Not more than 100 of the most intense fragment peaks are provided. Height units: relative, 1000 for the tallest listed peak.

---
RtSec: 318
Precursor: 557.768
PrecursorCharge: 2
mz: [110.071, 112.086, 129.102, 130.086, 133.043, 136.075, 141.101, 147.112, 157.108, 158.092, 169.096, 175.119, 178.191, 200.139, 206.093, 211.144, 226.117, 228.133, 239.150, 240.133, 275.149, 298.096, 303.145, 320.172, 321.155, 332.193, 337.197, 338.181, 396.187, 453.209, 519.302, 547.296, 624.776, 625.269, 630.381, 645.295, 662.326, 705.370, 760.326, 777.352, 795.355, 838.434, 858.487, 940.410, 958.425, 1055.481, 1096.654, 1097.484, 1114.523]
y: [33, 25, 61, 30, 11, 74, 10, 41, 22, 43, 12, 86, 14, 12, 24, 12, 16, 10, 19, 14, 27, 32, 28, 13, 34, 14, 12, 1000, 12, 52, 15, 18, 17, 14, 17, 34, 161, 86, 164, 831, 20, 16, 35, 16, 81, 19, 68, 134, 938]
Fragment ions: 175.119 is y1 +R, 338.181 is y2 +Y, 453.209 is y3 +D, 795.355 is y6 +NLD, 958.425 is y7 +Y, 320.172 is b2 +RY, 547.296 is b4 +NL, 662.326 is b5 +D, 777.352 is b6 +D, 940.410 is b7 +Y, 157.108 is y1-H2O, 158.092 is y1-NH3, 321.155 is y2-NH3, 303.145 is b2-NH3, 645.295 is b5-NH3, 760.326 is b6-NH3, 519.302 is a4, 1114.523 is p, 200.139 is int NL-CO, 228.133 is int NL, 112.086 is imm. R-NH3, 136.075 is imm. Y
Peptide candidates:
#1 RYNLDDYR: secure, 99%
Modifications: none
Formula: C48H71N15O16
Intensity explained: 82%
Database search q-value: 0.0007
Observed mass: 1113.521 Da
Stretches of unproven order: N3-L4

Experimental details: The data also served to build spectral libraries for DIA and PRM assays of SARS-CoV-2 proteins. The digest was prepared with trypsin. Acquisition instrument: Orbitrap Fusion Lumos.